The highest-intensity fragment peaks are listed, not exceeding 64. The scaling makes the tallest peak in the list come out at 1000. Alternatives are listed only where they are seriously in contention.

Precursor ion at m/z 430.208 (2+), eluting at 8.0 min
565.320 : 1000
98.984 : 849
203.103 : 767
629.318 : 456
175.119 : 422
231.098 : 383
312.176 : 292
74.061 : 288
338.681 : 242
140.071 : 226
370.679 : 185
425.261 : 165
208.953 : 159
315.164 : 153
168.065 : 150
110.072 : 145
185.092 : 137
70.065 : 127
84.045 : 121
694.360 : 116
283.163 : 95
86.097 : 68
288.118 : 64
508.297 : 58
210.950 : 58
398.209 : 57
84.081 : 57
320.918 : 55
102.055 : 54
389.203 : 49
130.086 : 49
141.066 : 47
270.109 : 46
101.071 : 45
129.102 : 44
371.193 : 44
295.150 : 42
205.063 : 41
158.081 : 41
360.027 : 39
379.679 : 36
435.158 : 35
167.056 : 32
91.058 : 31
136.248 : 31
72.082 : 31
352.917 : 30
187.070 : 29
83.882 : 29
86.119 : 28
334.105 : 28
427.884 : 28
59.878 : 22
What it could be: {"TEGM[+15.9949]IHR": "near certain, 99%"}
Molecular formula: C34H58N12O12S
Calculated mass: 858.4018 Da
Organism: Mytilus edulis
Order not fixed by the main ion series: none
Assignments: 175.119 -> y_1, 312.176 -> y_2, 425.261 -> y_3, 629.318 -> y_5, 315.164 -> y_5^2, 379.679 -> y_6^2, 231.098 -> b_2, 288.118 -> b_3, 435.158 -> b_4, 295.150 -> y_2-17, 508.297 -> y_4-64, 565.320 -> y_5-64, 283.163 -> y_5-64^2, 694.360 -> y_6-64, 370.679 -> y_6-18^2, 270.109 -> b_3-18, 74.061 -> a_1, 203.103 -> a_2, 398.209 -> p-64^2, 187.070 -> internal-EG, 205.063 -> internal-GM[+15.9949], 334.105 -> internal-EGM[+15.9949], 84.045 -> immonium E-18, 86.097 -> immonium L/I, 102.055 -> immonium E, 110.072 -> immonium H

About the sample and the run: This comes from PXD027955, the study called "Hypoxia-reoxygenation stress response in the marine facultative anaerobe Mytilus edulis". Organism of origin: Mytilus edulis. Experimental condition: material: digestive gland mitochondria; extract: phosphoprotein enrichment; treatment: normoxic control. Proteins were subjected to digestion with trypsin. Tandem mass spectra were obtained on Q Exactive.